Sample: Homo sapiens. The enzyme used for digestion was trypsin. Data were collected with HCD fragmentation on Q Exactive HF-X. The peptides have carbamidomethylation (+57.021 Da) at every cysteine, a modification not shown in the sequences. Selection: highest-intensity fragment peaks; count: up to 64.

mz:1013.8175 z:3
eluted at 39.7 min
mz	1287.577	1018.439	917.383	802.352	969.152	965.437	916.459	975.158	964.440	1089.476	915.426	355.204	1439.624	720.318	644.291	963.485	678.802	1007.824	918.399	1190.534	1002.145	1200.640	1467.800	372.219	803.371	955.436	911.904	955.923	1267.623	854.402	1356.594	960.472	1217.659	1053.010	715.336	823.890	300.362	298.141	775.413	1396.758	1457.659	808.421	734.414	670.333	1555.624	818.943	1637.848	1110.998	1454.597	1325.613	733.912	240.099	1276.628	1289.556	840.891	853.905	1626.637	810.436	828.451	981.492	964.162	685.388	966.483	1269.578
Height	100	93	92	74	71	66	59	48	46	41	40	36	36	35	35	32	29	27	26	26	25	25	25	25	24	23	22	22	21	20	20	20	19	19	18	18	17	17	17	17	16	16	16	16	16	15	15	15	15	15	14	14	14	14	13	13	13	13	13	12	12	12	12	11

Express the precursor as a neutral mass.
Mass (neutral) 3038.431 Da, computed as (m/z − 1.00728) × 3.

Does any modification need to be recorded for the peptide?
Yes, as follows: a SILAC label on K3, a SILAC label on K7, phosphorylation on S16 and a heavy SILAC label on R29.

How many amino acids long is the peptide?
29 amino acid residues.

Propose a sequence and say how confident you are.
  QEK[+4.0251]PAEK[+4.0251]PAETPVATS[+79.9663]PTATDSTSGDSSR[+6.0201]: secure

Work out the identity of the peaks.
ion	m/z
b2-H2O	240.099
PAE internal	298.141
y3	355.204
b3-H2O	372.219
y13++	644.291
b6-NH3	670.333
y14-H3PO4++	678.802
y7	715.336
b14-H2O++	733.912
b14-NH3++	734.414
y8	802.352
y18++	911.904
b17-H2O++	916.459
y9	917.383
precursor-H2O+++	1007.824
y10	1018.439
b20-H2O++	1053.010
y11	1089.476
y22++	1110.998
y12	1190.534
b11-NH3	1200.640
b11	1217.659
y13-H2O	1269.578
b25-H2O++	1276.628
y13	1287.577
y26++	1325.613
y14-H3PO4	1356.594
b13-NH3	1396.758
y14	1454.597
y15-H3PO4	1457.659
b14-NH3	1467.800
y15	1555.624
y16	1626.637

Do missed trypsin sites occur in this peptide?
No site was missed.

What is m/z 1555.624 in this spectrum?
m/z 1555.624 is assigned as y15, that is, the last 15 residues (TSPTATDSTSGDSSR), charge 1+.

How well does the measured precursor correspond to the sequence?
Computed m/z 1013.8161, giving +1.4 ppm error.